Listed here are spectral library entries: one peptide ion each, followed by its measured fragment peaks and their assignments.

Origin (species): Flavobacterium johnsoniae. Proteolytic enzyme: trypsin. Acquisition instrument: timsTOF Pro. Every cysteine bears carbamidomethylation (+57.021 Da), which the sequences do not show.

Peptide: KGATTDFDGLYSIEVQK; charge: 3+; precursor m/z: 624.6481
-----
(703.398;100) y6
(866.463;99) y7
(893.400;90) b9
(1006.491;77) b10
(1005.556;37)
(616.376;34) y5
(597.402;19)
(1854.893;19)
(704.420;19)
(574.280;18) b6
(848.426;17)
(720.357;16)
(837.380;15)
(480.725;15)
(735.408;13)
(1256.682;13)
(687.381;12)
(447.202;11) b9(2+)
(1434.688;11)
(979.553;11) y8
(618.240;10)
(988.487;10) b10-18
(1095.506;10)
(818.360;10) b8-18
(374.238;9) y3
(887.430;9)
(617.796;9)
(571.780;8)
(739.351;8)
(1047.565;8)
(493.228;8) int YSIE
(839.402;8)
(251.086;8)
(583.219;7)
(1024.566;7)
(899.452;7)
(836.334;7)
(486.236;7)
(746.840;7)
(397.181;7)
(580.221;7)
(758.382;7)
(949.444;7)
(845.926;7)
(632.317;6)
(545.324;6)
(666.377;6)
(876.398;6)
(577.771;6)
(968.462;6)
(685.395;6) y6-18
(474.199;6)
(831.426;6)
(445.214;6)
(470.722;6)
(605.289;6)
(563.305;6)
(963.548;6)
(459.252;6) b5
(593.300;5)
(658.361;5)
(498.190;5)
(864.517;5)
(357.178;5) int EVQ
(836.447;5)
(607.340;5)
(593.740;5)
(869.469;5)
(907.490;5)
(807.435;5)
(505.271;5)
(399.191;5)
(669.319;5)
(978.474;5)
(904.411;5)
(385.218;5)
(589.219;5)
(646.333;5)
(615.276;5)
(607.246;5)
(962.432;5)
(595.288;4)
(912.448;4)
(434.235;4)
(627.833;4)
(419.199;4)
(537.778;4)
(1017.393;4)
(1075.458;4)
(481.120;4)
(1169.540;4) b11
(892.451;4)
(549.114;4)
(815.410;4)
(889.327;4)
(861.438;4)
(721.343;4) b7
(627.758;4)
(766.321;4)
(348.153;4)
-----
Chance of being right: 99%

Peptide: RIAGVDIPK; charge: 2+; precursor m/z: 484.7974
-----
(612.348;100) b6
(725.431;42) b7
(968.592;39) precursor
(244.165;7) y2
(497.318;7) b5
(970.603;6)
(595.323;5) b6-17
(697.436;5) a7
(540.360;4)
(840.492;3)
(708.404;3) b7-17
(398.252;2) b4
(357.251;2) y3
(952.539;2)
(455.255;2) y4-17
(823.462;1)
(743.445;1)
(514.336;1)
(584.354;1) a6
(698.421;1)
(577.310;1)
(523.348;1)
-----
Chance of being right: 99%

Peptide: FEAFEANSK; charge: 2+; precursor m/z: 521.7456
-----
(766.373;100) y7
(695.336;35) y6
(895.413;30) y8
(548.268;27) y5
(249.123;18) a2
(348.171;18) y6(2+)
(419.222;17) y4
(277.119;15) b2
(1099.518;12)
(877.404;12) y8-18
(898.390;9)
(620.271;6)
(911.344;6)
(530.259;6) y5-18
(928.367;6)
(660.303;5)
(843.472;5)
(757.373;5)
(953.408;5)
(944.454;5)
(677.319;4) y6-18
(513.228;4) precursor-17(2+)
(621.332;4)
(750.348;4)
(505.193;4)
(814.341;4)
(1043.554;4)
(932.447;4)
(715.414;3)
(1401.657;3)
(462.226;3)
(748.355;3)
(879.413;3)
(815.460;2)
(533.236;2)
(699.339;2)
(770.377;2)
(968.428;2)
(731.319;2)
(305.172;2)
(848.424;2)
(501.306;2)
(600.386;2)
(803.388;2)
(554.250;2)
(667.316;2)
(511.578;2)
(598.971;2)
(339.162;2)
(515.917;2)
(435.179;2)
(478.196;2)
(343.163;2)
(443.663;2)
(486.197;2)
(352.171;2)
(547.267;2)
(453.729;2)
(499.212;2)
(603.242;2)
(445.219;2)
(310.173;2)
(845.462;2)
(938.449;2)
(688.288;2)
(527.251;2)
(266.113;2)
(464.255;2)
(657.321;1)
(360.161;1)
(264.144;1)
(423.229;1)
(796.364;1)
(767.310;1)
(538.263;1)
(807.376;1)
(320.458;1)
(681.307;1)
(593.261;1)
(603.351;1)
(627.260;1)
(459.189;1)
(871.408;1)
(220.117;1)
(286.142;1)
(347.146;1)
(766.286;1)
(531.245;1) y5-17
(545.269;1)
(727.383;1)
(943.472;1)
(773.337;1)
(598.421;1)
(576.280;1)
(846.368;1)
(234.145;1) y2
(330.139;1)
(599.247;1)
(366.175;1)
(638.207;1)
-----
Chance of being right: 99%